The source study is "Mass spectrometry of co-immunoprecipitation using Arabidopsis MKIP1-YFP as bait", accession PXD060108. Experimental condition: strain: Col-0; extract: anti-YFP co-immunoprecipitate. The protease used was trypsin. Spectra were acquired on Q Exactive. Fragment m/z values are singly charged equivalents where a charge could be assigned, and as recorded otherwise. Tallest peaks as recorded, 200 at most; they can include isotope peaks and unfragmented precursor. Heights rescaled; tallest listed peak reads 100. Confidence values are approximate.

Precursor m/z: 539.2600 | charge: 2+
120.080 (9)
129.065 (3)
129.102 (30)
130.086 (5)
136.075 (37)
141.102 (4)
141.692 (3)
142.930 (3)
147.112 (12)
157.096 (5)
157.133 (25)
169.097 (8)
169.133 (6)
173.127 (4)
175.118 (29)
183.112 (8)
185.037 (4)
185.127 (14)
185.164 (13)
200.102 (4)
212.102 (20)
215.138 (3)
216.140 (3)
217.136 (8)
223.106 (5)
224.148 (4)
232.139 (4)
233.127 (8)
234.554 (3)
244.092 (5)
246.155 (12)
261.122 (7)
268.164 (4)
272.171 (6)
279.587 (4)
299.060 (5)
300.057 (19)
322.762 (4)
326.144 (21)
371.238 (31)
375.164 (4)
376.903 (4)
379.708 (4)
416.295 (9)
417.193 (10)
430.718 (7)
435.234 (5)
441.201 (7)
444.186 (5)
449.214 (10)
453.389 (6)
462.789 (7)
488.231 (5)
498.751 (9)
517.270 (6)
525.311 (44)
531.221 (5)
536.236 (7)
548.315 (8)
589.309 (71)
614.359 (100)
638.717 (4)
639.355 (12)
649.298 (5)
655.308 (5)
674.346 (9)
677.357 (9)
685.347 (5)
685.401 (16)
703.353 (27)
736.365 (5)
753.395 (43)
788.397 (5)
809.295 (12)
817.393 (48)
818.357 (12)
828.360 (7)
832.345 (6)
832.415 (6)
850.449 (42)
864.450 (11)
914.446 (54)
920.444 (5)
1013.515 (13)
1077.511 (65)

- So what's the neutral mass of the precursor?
  Subtract 1.00728 from the m/z and multiply the result by 2: 1076.505 Da.

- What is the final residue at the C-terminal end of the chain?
  R, that is, arginine.

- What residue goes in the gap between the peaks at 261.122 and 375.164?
  Gap: 114.042 | Match: asparagine (N) | Residue mass: 114.043

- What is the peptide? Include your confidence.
  YPNNPM[Oxidation]LGR
Posterior probability: 0.99

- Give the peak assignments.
  136.075 (imm(Y)), 175.118 (y1), 232.139 (y2), 233.127 (a2), 261.122 (b2), 326.144 (internal PNN), 375.164 (b3), 449.214 (y8-NH3²⁺), 525.311 (y5-CH4SO), 589.309 (y5), 639.355 (y6-CH4SO), 703.353 (y6), 753.395 (y7-CH4SO), 817.393 (y7), 828.360 (b7-H2O), 850.449 (y8-CH4SO), 914.446 (y8), 1077.511 (precursor)

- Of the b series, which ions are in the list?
  b2 and b3.